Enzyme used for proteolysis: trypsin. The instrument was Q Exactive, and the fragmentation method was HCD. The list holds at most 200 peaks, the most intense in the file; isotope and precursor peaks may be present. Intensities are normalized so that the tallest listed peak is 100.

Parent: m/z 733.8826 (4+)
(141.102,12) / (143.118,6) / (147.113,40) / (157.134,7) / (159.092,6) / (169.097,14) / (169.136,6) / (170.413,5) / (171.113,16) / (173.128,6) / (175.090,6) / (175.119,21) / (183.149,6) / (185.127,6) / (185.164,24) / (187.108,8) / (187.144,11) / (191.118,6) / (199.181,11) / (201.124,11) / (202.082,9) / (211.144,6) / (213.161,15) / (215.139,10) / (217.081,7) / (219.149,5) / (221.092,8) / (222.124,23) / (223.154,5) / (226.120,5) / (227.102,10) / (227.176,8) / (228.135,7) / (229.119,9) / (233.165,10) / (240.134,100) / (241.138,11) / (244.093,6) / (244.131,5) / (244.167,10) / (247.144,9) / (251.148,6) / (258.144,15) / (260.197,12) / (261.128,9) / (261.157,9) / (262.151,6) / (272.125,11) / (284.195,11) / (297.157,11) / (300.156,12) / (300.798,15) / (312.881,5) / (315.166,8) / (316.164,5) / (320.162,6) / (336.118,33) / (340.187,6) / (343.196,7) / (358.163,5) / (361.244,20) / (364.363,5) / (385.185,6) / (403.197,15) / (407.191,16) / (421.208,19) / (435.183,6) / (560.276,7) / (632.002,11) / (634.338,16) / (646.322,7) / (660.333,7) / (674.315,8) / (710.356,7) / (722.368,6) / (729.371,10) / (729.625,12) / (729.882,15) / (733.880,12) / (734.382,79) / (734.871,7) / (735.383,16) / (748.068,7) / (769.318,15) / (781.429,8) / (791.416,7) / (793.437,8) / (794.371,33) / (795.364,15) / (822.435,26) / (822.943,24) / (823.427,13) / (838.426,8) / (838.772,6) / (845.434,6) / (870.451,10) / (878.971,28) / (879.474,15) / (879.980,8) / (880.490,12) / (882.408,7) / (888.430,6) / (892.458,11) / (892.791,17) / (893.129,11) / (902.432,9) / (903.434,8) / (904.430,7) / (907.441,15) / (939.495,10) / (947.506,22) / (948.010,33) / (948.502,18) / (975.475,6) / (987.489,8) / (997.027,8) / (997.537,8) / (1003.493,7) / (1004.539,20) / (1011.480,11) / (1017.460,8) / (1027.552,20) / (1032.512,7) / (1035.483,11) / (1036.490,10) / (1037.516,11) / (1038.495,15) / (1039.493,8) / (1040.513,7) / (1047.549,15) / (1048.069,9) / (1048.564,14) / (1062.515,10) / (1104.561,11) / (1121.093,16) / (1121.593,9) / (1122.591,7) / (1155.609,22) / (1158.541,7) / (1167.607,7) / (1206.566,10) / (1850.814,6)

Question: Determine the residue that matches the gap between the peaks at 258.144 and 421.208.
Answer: The interval measures 163.064 and matches tyrosine (Y), residue mass 163.063.

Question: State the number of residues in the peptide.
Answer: It has 26 residues.

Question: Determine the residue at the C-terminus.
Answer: Lysine, i.e. K.

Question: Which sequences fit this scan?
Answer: EKYGDVFTVHLGPRPVVMLC(cam)GTDTIK
Conf.: secure

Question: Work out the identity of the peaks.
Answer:
143.118 int. LG-CO
147.113 y1
171.113 int. LG
173.128 int. TV-CO
187.144 int. TI-CO
201.124 int. TV
215.139 int. TI
217.081 int. TD
219.149 int. VF-CO
221.092 int. YG
223.154 int. HL-CO
240.134 b2-H2O
241.138 b2-H2O M+1
247.144 int. VF
251.148 int. HL
258.144 b2
260.197 y2
272.125 int. GDV
336.118 int. YGD
361.244 y3
403.197 b3-H2O
421.208 b3
435.183 int. YGDV
560.276 y10-H2O 2+
632.002 y17 3+
634.338 y6
674.315 b6-H2O
722.368 b13 2+
729.371 p-H2O 4+
729.625 p-NH3 4+
729.882 p-NH3 4+ M+1
733.880 p 4+
791.416 b14-H2O 2+
794.371 y7
822.435 y15 2+
822.943 y15 2+ M+1
870.451 y16-NH3 2+
878.971 y16 2+
879.474 y16 2+ M+1
879.980 y16 2+ M+2
892.458 y24 3+
892.791 y24 3+ M+1
893.129 y24 3+ M+2
907.441 y8
939.495 b17-NH3 2+
947.506 y17 2+
948.010 b17 2+
997.027 y18 2+
997.537 y18 2+ M+1
1004.539 b18-H2O 2+
1038.495 y9
1039.493 y9 M+1
1047.549 y19 2+
1121.093 y20 2+
1121.593 y20 2+ M+1
1158.541 b10-H2O